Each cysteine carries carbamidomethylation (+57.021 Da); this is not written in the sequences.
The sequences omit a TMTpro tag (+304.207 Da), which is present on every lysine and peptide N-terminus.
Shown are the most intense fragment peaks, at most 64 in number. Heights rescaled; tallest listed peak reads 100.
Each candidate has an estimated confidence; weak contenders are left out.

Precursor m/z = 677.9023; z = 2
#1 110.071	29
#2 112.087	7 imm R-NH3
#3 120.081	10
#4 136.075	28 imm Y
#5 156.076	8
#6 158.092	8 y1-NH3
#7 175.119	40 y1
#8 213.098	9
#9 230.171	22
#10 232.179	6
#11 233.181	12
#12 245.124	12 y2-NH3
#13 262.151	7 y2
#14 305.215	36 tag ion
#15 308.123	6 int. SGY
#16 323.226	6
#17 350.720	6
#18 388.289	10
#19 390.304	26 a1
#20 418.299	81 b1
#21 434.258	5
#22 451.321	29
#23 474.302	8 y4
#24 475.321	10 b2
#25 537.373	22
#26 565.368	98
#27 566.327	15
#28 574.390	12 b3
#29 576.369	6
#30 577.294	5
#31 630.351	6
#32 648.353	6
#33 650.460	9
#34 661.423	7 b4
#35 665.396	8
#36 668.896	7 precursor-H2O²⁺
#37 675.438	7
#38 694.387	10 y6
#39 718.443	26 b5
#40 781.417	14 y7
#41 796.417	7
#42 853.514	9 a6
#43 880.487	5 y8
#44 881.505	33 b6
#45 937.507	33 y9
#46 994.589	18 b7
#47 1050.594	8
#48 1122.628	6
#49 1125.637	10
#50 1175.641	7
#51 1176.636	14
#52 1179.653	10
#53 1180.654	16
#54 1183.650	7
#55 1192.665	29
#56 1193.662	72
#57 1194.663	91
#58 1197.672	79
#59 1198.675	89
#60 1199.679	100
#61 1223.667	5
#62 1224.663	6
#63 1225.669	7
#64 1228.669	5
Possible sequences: {"LGVSGYLVSR": 0.99}
Elemental formula: C55[13C]7H104N14[15N]2O17 | Calculated mass: 1353.7941 Da | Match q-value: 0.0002 | Protein match: 5'-3' exoribonuclease 1 (XRN1, Q8IZH2) | Protein's organism: Homo sapiens | Measured neutral mass: 1353.790 Da | Stretches of unproven order: none

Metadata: Species sampled: Homo sapiens. The protease used was trypsin. The method of fragmentation was HCD.